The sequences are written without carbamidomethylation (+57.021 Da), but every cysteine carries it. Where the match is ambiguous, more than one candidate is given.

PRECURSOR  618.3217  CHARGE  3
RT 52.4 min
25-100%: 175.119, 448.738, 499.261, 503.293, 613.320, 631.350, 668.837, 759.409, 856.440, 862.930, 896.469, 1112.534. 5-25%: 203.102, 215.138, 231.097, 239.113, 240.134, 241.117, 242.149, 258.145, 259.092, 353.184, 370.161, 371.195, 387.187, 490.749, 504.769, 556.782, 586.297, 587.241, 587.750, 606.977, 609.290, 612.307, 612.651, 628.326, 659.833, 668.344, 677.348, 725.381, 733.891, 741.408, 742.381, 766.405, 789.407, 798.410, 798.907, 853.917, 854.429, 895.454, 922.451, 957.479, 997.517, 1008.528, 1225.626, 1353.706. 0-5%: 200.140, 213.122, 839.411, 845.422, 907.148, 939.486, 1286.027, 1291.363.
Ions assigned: 175.119 -> y1, 503.293 -> y4, 631.350 -> y5, 759.409 -> y6, 896.469 -> y7, 448.738 -> y7^2+, 997.517 -> y8, 499.261 -> y8^2+, 1112.534 -> y9, 1225.626 -> y10, 613.320 -> y10^2+, 677.348 -> y11^2+, 733.891 -> y12^2+, 798.410 -> y13^2+, 862.930 -> y14^2+, 258.145 -> b2, 387.187 -> b3, 628.326 -> b5, 741.408 -> b6, 856.440 -> b7, 957.479 -> b8, 742.381 -> y6-NH3, 490.749 -> y8-NH3^2+, 668.344 -> y11-H2O^2+, 668.837 -> y11-NH3^2+, 725.381 -> y12-NH3^2+, 789.407 -> y13-H2O^2+, 853.917 -> y14-H2O^2+, 240.134 -> b2-H2O, 241.117 -> b2-NH3, 370.161 -> b3-NH3, 839.411 -> b7-NH3, 939.486 -> b8-H2O, 612.651 -> prec-NH3^3+, 231.097 -> internal EE-CO, 239.113 -> internal TH, 242.149 -> internal IQ, 259.092 -> internal EE, 798.907 -> y13^2+ M+1
Possible identities:
#1 KEEIQLDTHQQSQLR - 99%
Monoisotopic mass: 1851.9439 Da; Explained intensity: 77%; Bond coverage: 12 of 14; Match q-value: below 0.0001; Protein match: Cyclic nucleotide-binding domain-containing protein (B9G79_02585, A0A1Z3N4Y6); Location: 367-381; Measured neutral mass: 1851.943 Da

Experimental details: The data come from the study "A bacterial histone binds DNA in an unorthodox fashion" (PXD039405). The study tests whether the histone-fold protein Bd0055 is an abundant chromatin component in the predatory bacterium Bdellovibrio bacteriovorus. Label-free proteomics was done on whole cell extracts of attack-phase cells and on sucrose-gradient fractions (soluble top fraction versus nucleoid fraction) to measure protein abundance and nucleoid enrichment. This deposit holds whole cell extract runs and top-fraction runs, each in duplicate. Proteins were subjected to digestion with trypsin. These are HCD spectra.